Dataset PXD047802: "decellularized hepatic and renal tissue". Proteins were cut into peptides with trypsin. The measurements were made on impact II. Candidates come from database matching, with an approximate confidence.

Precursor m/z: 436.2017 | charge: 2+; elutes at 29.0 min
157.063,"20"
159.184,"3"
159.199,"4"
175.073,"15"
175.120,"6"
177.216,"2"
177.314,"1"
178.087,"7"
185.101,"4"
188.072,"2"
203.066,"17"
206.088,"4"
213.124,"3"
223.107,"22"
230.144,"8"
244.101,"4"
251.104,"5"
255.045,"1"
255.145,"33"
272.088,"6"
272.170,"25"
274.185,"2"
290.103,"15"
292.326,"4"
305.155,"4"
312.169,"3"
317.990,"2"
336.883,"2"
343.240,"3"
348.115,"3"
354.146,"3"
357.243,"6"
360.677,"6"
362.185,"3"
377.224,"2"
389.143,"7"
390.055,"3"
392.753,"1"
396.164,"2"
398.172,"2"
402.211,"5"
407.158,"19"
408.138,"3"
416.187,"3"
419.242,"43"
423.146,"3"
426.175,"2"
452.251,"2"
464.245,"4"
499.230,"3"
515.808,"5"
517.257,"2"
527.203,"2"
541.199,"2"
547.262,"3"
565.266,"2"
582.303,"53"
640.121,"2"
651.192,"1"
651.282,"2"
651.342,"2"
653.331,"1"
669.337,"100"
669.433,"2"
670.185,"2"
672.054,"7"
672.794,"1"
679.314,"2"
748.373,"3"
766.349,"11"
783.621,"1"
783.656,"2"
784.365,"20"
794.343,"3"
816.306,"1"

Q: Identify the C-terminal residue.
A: Arginine, symbol R.

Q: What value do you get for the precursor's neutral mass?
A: 870.389 Da, which is the difference m/z − 1.00728 multiplied by 2.

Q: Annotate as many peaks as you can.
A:
ion	m/z
y1 +R	175.120
y2 +P	272.170
y3 +F	419.242
y4 +Y	582.303
y5 +S	669.337
y6 +D	784.365
b2 +SD	203.066
b3 +S	290.103
y2-NH3	255.145
y3-NH3	402.211
y6-H2O	766.349
b3-H2O	272.088
a2	175.073
int(SY-CO)	223.107
int(SY)	251.104
int(SYF)	398.172

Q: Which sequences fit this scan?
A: SDSYFPR
Confidence: 99%
Alternative assignments: none in contention

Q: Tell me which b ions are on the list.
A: b2 and b3.

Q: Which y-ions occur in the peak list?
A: y1, y2, y3, y4, y5 and y6.

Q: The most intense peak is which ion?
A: At m/z 669.337: y5, corresponding to the last 5 residues (SYFPR), charge 1+.